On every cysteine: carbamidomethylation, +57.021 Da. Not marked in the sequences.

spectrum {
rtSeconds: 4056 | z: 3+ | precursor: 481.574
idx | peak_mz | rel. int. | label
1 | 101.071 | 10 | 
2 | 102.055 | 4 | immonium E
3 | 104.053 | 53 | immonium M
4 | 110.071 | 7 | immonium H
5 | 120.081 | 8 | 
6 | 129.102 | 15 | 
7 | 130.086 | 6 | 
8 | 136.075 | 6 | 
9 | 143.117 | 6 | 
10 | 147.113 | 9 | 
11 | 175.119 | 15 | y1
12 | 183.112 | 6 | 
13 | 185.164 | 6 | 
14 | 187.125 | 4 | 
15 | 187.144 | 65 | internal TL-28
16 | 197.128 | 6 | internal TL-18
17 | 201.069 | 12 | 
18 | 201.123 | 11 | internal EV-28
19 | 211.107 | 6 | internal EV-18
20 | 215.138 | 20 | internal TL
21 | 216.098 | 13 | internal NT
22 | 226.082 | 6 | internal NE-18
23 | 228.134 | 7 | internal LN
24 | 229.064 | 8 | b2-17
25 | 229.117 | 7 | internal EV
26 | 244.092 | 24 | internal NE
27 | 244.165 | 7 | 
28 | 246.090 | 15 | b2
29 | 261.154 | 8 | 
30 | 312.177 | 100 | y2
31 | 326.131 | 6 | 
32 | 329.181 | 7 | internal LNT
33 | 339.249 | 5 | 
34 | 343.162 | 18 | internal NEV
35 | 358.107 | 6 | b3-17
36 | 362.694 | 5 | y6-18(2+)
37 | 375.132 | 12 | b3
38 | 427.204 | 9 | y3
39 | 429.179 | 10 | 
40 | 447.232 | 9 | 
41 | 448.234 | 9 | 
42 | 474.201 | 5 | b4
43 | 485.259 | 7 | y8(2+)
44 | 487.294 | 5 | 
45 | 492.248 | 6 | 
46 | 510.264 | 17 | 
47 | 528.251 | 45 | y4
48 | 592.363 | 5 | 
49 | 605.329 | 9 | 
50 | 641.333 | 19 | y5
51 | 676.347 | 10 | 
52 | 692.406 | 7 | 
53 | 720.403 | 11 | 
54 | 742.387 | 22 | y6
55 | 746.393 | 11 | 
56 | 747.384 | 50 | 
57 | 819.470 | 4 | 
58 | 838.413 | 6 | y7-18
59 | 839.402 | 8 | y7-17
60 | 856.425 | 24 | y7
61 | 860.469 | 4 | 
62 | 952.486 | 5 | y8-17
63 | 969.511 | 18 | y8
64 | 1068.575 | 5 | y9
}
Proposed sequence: MNEVLNTLTDHR (high, 99%)
PTMs: none
Formula: C59H99N19O21S
Share of listed intensity explained: 68%
Backbone bonds with an ion: 10 of 11
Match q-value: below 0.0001
Protein: NADPH-FMN oxidoreductase (Nitroreductase) (BATR1942_20640, A0ABM5M4F0)
Protein's organism: Bacillus atrophaeus
Neutral mass: 1441.700 Da

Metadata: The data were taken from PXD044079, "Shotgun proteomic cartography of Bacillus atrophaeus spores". Taxonomy: Bacillus atrophaeus ATCC 9372. Sample details: strain: ATCC 9372; material: spores; extract: SDS-PAGE single band, trypsin digest. The protease used was trypsin. Analysis was carried out on Q Exactive HF.